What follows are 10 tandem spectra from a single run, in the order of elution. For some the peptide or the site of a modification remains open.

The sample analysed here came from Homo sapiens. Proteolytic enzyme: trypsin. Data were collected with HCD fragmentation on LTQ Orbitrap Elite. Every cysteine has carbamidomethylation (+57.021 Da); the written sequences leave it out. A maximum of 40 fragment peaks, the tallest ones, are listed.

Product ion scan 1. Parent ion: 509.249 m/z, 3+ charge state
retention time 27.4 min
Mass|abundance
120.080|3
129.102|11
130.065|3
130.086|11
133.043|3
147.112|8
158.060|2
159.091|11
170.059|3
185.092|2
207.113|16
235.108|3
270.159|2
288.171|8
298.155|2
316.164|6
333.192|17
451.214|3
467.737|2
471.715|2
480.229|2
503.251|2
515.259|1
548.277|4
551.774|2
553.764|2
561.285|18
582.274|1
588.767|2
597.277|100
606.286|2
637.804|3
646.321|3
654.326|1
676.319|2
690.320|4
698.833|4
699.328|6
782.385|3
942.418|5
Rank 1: SFCQRVRSGDWK (90%)
PTMs: only the fixed ones | Bond coverage: 4 of 11
Labelled peaks: 120.080 imm(F); 129.102 y1-H2O; 130.086 y1-NH3; 133.043 imm(C(cam)); 147.112 y1; 159.091 imm(W); 207.113 a2; 235.108 b2; 316.164 y2-NH3; 333.192 y2; 467.737 b7++; 588.767 b10-NH3++; 597.277 b10++; 637.804 y10-NH3++; 646.321 y10++; 690.320 b11++

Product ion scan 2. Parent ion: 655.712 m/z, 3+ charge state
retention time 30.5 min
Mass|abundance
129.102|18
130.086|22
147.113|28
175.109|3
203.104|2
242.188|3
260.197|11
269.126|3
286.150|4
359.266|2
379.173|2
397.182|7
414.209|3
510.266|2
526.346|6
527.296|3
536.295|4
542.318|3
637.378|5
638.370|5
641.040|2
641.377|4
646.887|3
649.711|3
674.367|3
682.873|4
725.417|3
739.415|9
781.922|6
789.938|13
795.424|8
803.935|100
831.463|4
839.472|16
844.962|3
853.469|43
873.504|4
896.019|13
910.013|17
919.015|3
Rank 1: TTSQVRPRHITSLEVIK (90%)
PTMs: none | Bond coverage: 7 of 16
Labelled peaks: 129.102 y1-H2O; 130.086 y1-NH3; 147.113 y1; 175.109 a2; 203.104 b2; 242.188 y2-H2O; 260.197 y2; 359.266 y3; 638.370 y11-NH3++; 646.887 y11++; 649.711 precursor-H2O+++; 682.873 b12++; 739.415 b13++; 795.424 b14-NH3++; 803.935 b14++; 844.962 b15-NH3++; 853.469 b15++; 873.504 y15-NH3++; 910.013 b16++

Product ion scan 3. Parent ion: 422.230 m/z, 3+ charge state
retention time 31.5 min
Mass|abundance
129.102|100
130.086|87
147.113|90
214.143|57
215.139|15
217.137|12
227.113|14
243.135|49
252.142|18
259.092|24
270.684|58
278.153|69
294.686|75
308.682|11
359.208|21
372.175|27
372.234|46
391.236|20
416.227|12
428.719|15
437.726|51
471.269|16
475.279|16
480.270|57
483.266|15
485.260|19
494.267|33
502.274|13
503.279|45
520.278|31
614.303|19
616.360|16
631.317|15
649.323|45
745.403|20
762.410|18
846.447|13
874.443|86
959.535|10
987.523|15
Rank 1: SRKMLEEIMK (99%)
PTMs: none | Bond coverage: 7 of 9
Labelled peaks: 129.102 y1-H2O; 130.086 y1-NH3; 147.113 y1; 227.113 b2-NH3; 243.135 b4-H2O++; 252.142 b4++; 259.092 internal EE; 278.153 y2; 308.682 b5++; 372.175 internal LEE; 372.234 b3; 391.236 y3; 416.227 precursor-H2O+++; 428.719 b7-H2O++; 437.726 b7++; 475.279 a4; 485.260 b4-H2O; 494.267 b8++; 502.274 y4-H2O; 503.279 b4; 520.278 y4; 616.360 b5; 631.317 y5-H2O; 649.323 y5; 745.403 b6; 762.410 y6; 846.447 a7; 874.443 b7; 959.535 a8; 987.523 b8

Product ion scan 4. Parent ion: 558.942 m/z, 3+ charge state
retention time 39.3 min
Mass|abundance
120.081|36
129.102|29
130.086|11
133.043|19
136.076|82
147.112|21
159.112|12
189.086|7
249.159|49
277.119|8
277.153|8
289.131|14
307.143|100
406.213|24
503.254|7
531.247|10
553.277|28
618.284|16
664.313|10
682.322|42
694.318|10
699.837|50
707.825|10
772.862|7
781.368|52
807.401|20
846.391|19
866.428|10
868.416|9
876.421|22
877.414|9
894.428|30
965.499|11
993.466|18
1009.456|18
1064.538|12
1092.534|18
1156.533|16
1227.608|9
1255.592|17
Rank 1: LYSRTGESVEFVCK (99%)
PTMs: only the fixed ones | Bond coverage: 9 of 13
Labelled peaks: 120.081 imm(F); 129.102 y1-H2O; 130.086 y1-NH3; 133.043 imm(C(cam)); 136.076 imm(Y); 147.112 y1; 249.159 a2; 277.119 internal EF; 277.153 b2; 289.131 y2-H2O; 307.143 y2; 406.213 y3; 503.254 b4-NH3; 553.277 y4; 664.313 y5-H2O; 682.322 y5; 699.837 y12++; 772.862 y13-NH3++; 781.368 y13++; 807.401 b7; 868.416 y7; 876.421 b8-H2O; 877.414 b8-NH3; 894.428 b8

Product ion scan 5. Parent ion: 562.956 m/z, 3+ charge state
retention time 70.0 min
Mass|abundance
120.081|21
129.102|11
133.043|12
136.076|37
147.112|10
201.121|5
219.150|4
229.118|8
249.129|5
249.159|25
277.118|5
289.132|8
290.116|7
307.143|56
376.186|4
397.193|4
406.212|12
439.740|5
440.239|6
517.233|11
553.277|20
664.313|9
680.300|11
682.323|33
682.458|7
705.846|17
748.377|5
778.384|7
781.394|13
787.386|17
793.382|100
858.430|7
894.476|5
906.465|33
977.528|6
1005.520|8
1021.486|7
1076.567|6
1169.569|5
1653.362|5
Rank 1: LYSRTGDIVEFVCK (99%)
PTMs: only the fixed ones | Bond coverage: 9 of 13
Labelled peaks: 120.081 imm(F); 129.102 y1-H2O; 133.043 imm(C(cam)); 136.076 imm(Y); 147.112 y1; 201.121 internal DI-CO; 229.118 internal DI; 249.159 a2; 277.118 internal EF; 289.132 y2-H2O; 290.116 y2-NH3; 307.143 y2; 376.186 internal VEF; 397.193 b7++; 406.212 y3; 553.277 y4; 664.313 y5-H2O; 682.323 y5; 705.846 y12++; 778.384 y13-H2O++; 781.394 y6; 787.386 y13++; 793.382 b7; 894.476 y7; 906.465 b8; 1005.520 b9

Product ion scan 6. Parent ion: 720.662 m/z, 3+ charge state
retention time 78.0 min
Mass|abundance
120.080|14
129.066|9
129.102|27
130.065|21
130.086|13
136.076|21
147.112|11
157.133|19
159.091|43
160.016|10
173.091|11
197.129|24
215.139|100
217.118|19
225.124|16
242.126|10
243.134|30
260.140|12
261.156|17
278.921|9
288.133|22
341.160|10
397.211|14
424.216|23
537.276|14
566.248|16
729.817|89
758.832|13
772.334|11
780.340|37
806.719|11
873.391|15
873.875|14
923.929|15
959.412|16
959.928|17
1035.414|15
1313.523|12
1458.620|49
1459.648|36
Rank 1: ELATWTPTEFRECDYNK (99%)
PTMs: only the fixed ones | Bond coverage: 8 of 16
Labelled peaks: 120.080 imm(F); 129.102 y1-H2O; 130.086 y1-NH3; 136.076 imm(Y); 147.112 y1; 159.091 imm(W); 173.091 internal AT; 215.139 a2; 225.124 b2-H2O; 243.134 b2; 260.140 internal TW-CO; 261.156 y2; 288.133 internal TW; 397.211 b4-H2O; 424.216 y3; 566.248 y8++; 729.817 y11++; 780.340 y12++; 873.391 y13++; 959.412 y15++; 1458.620 y11

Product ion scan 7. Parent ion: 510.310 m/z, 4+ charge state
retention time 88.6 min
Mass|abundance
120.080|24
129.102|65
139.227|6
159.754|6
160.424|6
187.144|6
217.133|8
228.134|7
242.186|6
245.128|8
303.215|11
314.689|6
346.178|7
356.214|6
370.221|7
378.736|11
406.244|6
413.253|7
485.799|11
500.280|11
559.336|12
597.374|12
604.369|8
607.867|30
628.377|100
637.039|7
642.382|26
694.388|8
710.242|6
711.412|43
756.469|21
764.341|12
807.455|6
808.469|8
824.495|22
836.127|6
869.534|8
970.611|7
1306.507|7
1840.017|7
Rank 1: INIRVLDPFTIKPLDRK (80%); else INIRVDLPFTIKPLDRK (20%)
The order of two neighbouring residues is in doubt.
Labelled peaks for the first candidate: 120.080 imm(F); 129.102 y1-H2O; 217.133 internal PF-CO; 228.134 b2; 242.186 internal IK; 245.128 internal PF; 303.215 y2; 314.689 y5++; 346.178 internal PFT; 370.221 y6-NH3++; 378.736 y6++; 485.799 y8++; 559.336 y9++; 604.369 y15+++; 607.867 y10++; 628.377 y5; 642.382 y16+++; 756.469 y6; 824.495 b7; 970.611 y8

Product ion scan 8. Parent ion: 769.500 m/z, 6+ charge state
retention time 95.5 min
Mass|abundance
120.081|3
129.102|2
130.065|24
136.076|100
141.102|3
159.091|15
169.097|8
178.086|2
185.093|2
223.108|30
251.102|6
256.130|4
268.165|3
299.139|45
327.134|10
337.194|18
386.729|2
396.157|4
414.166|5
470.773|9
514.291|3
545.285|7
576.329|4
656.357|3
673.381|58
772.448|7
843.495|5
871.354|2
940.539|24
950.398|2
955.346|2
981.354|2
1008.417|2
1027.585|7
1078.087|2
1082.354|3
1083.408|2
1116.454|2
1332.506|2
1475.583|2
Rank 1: YYSYYCDEHFETPSGSYWDHIHCTQDGWSPAVPCLRK (60%)
Labelled peaks: 120.081 imm(F); 129.102 y1-H2O; 136.076 imm(Y); 141.102 internal PA-CO; 159.091 imm(W); 169.097 internal PA; 185.093 internal PS; 223.108 internal YS-CO; 251.102 internal YS; 256.130 internal SPA; 268.165 internal PAV; 299.139 a2; 327.134 b2; 337.194 y5++; 386.729 y6++; 396.157 b3-H2O; 414.166 b3; 470.773 y8++; 514.291 y9++; 576.329 y4; 656.357 y5-NH3; 673.381 y5; 772.448 y6; 940.539 y8

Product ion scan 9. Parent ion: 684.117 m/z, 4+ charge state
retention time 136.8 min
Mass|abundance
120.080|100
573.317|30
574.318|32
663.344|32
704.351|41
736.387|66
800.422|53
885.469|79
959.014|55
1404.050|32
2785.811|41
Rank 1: VEGTAFVIFGIQDGEQRISLPESLK (90%)
PTMs: none | Bond coverage: 6 of 24
Labelled peaks: 120.080 imm(F); 573.317 y5; 704.351 b7; 736.387 y13++; 800.422 y14++; 885.469 y16++; 959.014 y17++

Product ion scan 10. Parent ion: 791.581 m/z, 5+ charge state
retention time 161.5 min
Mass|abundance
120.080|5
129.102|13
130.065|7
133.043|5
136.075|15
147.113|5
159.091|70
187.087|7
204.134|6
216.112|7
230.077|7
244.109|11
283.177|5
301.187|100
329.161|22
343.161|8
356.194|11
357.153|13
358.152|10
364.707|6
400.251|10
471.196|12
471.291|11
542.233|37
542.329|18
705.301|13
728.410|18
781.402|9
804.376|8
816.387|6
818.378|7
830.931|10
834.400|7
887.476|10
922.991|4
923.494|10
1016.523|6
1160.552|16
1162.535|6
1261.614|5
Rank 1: [Acetyl]-AGWNAYIDNLMADGTCQDAAIVGYKDSPSVWAAVPGK (90%)
PTMs: acetylation on the N-terminus | Bond coverage: 17 of 36
Labelled peaks: 129.102 y1-H2O; 133.043 imm(C(cam)); 136.075 imm(Y); 147.113 y1; 159.091 imm(W); 204.134 y2; 216.112 internal GW-CO; 230.077 internal DN; 244.109 internal GW; 283.177 y3-H2O; 301.187 y3; 329.161 a3; 343.161 internal IDN; 356.194 y7-NH3++; 357.153 b3; 358.152 internal GWN; 364.707 y7++; 400.251 y4; 471.196 b4; 471.291 y5; 542.233 b5; 542.329 y6; 705.301 b6; 728.410 y7; 781.402 y15++; 818.378 b7; 830.931 y16++; 887.476 y17++; 922.991 y18++; 1160.552 b10